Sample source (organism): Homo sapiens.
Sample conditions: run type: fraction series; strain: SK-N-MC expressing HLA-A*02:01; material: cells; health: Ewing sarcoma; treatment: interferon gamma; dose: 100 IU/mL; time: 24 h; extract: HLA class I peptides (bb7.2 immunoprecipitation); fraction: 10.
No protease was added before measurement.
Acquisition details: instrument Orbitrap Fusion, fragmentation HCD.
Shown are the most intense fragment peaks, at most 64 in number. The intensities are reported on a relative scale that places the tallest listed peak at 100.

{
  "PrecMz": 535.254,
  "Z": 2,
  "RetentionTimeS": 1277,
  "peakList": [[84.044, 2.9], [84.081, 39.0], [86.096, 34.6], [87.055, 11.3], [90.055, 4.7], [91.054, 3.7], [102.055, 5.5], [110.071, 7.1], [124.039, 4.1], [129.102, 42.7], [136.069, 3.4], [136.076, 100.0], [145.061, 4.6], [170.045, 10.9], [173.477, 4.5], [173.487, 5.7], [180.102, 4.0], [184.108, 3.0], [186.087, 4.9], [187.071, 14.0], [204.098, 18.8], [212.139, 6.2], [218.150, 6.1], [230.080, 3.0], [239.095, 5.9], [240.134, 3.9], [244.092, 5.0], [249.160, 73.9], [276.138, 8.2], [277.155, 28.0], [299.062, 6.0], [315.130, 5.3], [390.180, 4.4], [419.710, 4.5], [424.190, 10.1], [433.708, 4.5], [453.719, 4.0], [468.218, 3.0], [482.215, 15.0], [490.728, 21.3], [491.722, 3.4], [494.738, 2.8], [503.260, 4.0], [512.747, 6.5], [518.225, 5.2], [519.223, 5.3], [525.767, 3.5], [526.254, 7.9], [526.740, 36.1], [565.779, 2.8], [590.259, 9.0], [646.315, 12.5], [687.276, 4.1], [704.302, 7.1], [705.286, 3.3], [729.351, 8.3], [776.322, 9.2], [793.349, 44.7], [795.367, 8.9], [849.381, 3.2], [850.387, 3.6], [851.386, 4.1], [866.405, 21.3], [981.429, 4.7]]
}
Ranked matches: {"YIM[+15.9949]KNEANA": 0.99}
Modifications: oxidation on M3; Cleavages seen: 7 of 8; From protein: RELT-like protein 1 (RELL1, Q8IUW5); Protein positions: 123-131; Precursor neutral mass: 1068.493 Da; Order not fixed by the main ion series: N5-E6
Peak annotations: imm E-H2O = 84.044; imm K-NH3 = 84.081; imm L/I = 86.096; imm N = 87.055; y1 = 90.055; imm E = 102.055; imm Y = 136.076; y2-H2O = 186.087; y2-NH3 = 187.071; y2 = 204.098; internal NE = 244.092; a2 = 249.160; internal M[+15.9949]K = 276.138; b2 = 277.155; internal NEA = 315.130; internal M[+15.9949]KN = 390.180; b3 = 424.190; b7^2 = 433.708; y8^2 = 453.719; b8-NH3^2 = 482.215; b8^2 = 490.728; y5 = 518.225; internal M[+15.9949]KNE = 519.223; p-NH3^2 = 526.740; y6 = 646.315; y7-CH4SO = 729.351; y7-NH3 = 776.322; y7 = 793.349; b6 = 795.367; b7-NH3 = 849.381; b7 = 866.405